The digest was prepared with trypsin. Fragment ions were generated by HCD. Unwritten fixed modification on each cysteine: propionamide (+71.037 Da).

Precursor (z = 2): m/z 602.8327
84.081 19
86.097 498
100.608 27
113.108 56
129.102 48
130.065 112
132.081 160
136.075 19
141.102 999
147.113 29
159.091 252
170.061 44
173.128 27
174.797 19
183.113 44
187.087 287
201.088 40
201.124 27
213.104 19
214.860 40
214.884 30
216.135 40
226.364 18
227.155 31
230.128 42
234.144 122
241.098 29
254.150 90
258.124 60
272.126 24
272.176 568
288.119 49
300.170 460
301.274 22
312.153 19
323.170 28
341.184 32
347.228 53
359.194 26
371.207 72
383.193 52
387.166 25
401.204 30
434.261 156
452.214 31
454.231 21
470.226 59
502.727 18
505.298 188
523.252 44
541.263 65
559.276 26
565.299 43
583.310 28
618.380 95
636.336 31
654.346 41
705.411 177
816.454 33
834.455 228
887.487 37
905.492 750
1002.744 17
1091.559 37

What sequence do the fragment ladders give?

Charge 2+ and m/z 602.8327 put the neutral mass of the precursor at 1203.651 Da.

y series, C-terminal end first, starting from the mass of water plus a proton (19.018):
y1 147.113: +128.095 = K
y2 234.144: +87.031 = S
y3 347.228: +113.084 = L/I
y4 434.261: +87.033 = S
y5 505.298: +71.037 = A
y6 618.380: +113.082 = L/I
y7 705.411: +87.031 = S
y8 834.455: +129.044 = E
y9 905.492: +71.037 = A
Gap between the last y ion and the whole peptide (MH+): 299.17 = perhaps L/I + W (order unknown)

b series, N-terminal residue first, counted from a proton (1.007):
b2 300.170: +299.163 = perhaps L/I + W (order unknown)
b3 371.207: +71.037 = A

Together the steps give {299.163}AESLASLSK, with each open stretch written as its mass. I and L are not distinguished.

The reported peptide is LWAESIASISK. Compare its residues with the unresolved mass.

299.163 Da is LW, whose residues add up to 299.163.
The whole peptide comes to 1203.650 Da, against 1203.651 measured.

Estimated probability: 99%
Fragment ions: 147.113 -> y1; 234.144 -> y2; 347.228 -> y3; 434.261 -> y4; 505.298 -> y5; 618.380 -> y6; 705.411 -> y7; 834.455 -> y8; 905.492 -> y9; 300.170 -> b2; 371.207 -> b3; 129.102 -> y1-H2O; 216.135 -> y2-H2O; 887.487 -> y9-H2O; 272.176 -> a2; 173.128 -> internal SI-CO; 183.113 -> internal SI-H2O; 201.088 -> internal AE; 201.124 -> internal SI; 230.128 -> internal WA-CO; 258.124 -> internal WA; 288.119 -> internal AES; 359.194 -> internal SIAS; 387.166 -> internal WAE; 401.204 -> internal AESI; 84.081 -> imm. K-NH3; 86.097 -> imm. L/I; 159.091 -> imm. W